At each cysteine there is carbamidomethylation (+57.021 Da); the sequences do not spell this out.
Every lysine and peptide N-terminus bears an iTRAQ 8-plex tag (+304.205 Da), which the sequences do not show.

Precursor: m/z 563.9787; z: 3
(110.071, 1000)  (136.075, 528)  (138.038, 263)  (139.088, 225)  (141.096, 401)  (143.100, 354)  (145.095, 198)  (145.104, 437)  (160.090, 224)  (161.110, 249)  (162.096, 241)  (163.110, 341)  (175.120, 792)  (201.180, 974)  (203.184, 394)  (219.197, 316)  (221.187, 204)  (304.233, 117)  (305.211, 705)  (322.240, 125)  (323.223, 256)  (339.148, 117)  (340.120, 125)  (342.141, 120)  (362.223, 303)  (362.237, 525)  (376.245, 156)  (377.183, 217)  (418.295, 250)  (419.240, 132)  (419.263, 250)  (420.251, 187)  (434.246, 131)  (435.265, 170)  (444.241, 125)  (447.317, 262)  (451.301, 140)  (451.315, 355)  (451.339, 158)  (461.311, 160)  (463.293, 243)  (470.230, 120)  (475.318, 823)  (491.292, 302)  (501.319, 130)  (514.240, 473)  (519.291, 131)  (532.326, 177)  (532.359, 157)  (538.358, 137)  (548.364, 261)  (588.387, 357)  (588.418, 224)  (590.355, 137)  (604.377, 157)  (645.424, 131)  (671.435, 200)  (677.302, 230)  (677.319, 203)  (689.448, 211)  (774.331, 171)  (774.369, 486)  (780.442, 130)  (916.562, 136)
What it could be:
#1 GLLTLNPYHSDR | high, 99%
Modified residues: only the fixed ones; Theoretical neutral mass: 1688.9153 Da; Precursor mass error: -0.6 ppm; Intensity explained: 35%
Ion assignments:
| m/z | ion |
|---|---|
| 110.071 | Imm-H |
| 475.318 | b2 |
| 175.120 | y1 |
| 305.211 | whole tag |
| 136.075 | Imm-Y |
| 362.237 | b1 |
| 514.240 | y4 |
| 447.317 | a2 |
| 677.302 | y5 |
| 377.183 | y3 |
| 689.448 | b4 |
| 671.435 | b4-H2O |
| 916.562 | b6 |
| 339.148 | y5++ |

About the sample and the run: The sample originates from Arachis hypogaea. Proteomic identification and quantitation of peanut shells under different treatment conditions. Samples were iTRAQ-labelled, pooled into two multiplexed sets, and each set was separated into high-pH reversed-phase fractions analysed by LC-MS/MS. Experimental condition: run type: fraction series; material: shell; extract: high-pH reversed-phase peptide fraction; itraq channels: mixed treatment conditions. Cleavage enzyme: trypsin. For these measurements the instrument was TripleTOF 5600.